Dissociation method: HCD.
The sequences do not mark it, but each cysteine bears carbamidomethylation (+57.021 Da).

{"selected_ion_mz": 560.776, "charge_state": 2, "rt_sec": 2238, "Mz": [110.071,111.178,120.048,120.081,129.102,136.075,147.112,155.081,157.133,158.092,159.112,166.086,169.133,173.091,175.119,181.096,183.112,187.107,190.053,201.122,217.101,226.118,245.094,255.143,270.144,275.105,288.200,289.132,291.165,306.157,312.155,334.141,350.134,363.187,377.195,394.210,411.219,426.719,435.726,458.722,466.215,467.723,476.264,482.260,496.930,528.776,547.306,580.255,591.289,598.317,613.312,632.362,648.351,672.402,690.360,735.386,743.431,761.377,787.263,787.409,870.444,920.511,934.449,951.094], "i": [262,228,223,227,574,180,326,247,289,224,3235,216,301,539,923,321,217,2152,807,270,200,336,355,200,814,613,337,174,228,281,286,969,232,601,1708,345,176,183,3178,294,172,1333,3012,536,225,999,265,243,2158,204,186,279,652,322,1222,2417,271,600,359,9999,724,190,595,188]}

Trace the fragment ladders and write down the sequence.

From precursor m/z 560.776 and charge 2+, the neutral mass comes to 1119.537 Da.

y series from the C-terminal end, starting value H2O + H+ (19.018):
y1 175.119: +156.101 = R
y2 306.157: +131.038 = M
y3 377.195: +71.038 = A
y4 476.264: +99.069 = V
y5 591.289: +115.025 = D
y6 690.360: +99.071 = V
y7 787.409: +97.049 = P
y8 934.449: +147.040 = M(+15.99)
From the last y ion to the intact peptide (MH+): 186.10 = maybe W, or S + V; order not shown

b ions in order from the N-terminus, measured from a proton (1.007):
b2 187.107: +186.100 = maybe S + V; order not shown
b3 334.141: +147.034 = M(+15.99)

Combined: [186.100 Da]M[+15.9949]PVDVAMR. These steps give only the mass of each gap.

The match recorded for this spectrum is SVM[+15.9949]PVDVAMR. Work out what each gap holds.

186.100: SV, 186.100 by calculation
Calculated mass 1119.542 Da; observed 1119.537 Da.

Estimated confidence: 0.99
Annotation: 158.092 [y1-17] | 159.112 [a2] | 175.119 [y1] | 187.107 [b2] | 217.101 [int M[+15.9949]P-28] | 245.094 [int M[+15.9949]P] | 270.144 [b3-64] | 289.132 [y2-17] | 306.157 [y2] | 312.155 [int PVD] | 334.141 [b3] | 377.195 [y3] | 394.210 [y7(2+)] | 411.219 [int PVDV] | 435.726 [y8-64(2+)] | 458.722 [y8-18(2+)] | 467.723 [y8(2+)] | 476.264 [y4] | 482.260 [int PVDVA] | 528.776 [precursor-64(2+)] | 591.289 [y5] | 690.360 [y6] | 787.409 [y7] | 870.444 [y8-64] | 934.449 [y8]